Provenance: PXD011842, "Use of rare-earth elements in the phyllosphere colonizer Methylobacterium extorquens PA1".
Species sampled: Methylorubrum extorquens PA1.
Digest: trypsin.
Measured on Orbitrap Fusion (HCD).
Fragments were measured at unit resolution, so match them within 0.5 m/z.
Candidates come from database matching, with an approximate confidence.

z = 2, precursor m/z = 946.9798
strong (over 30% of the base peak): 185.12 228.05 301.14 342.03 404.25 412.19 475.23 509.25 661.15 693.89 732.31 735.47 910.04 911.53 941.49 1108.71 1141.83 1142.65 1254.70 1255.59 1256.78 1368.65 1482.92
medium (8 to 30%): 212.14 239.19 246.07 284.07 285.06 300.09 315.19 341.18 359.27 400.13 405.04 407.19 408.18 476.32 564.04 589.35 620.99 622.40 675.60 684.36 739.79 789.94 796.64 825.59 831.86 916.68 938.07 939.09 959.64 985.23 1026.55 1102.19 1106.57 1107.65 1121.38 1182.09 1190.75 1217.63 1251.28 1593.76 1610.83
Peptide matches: {"ALVQNLLDDSYWASAAR": "99%"}
Elemental formula: C84H129N23O27 | Calculated monoisotopic mass: 1891.9428 Da | Intensity explained: 35% | Precursor neutral mass: 1891.945 Da
Ions assigned:
ion	m/z
y10	1141.83
b2	185.12
b5-NH3	509.25
y6	661.15
y2-H2O	228.05
y11	1254.70
b4	412.19
y4	404.25
b7-NH3	735.47
y10 isotope	1142.65
y5	475.23
y8	911.53
y2	246.07
y3-NH3	300.09
y9	1026.55
b3	284.07
y12++	684.36
b6-NH3	622.40
prec-H2O++	938.07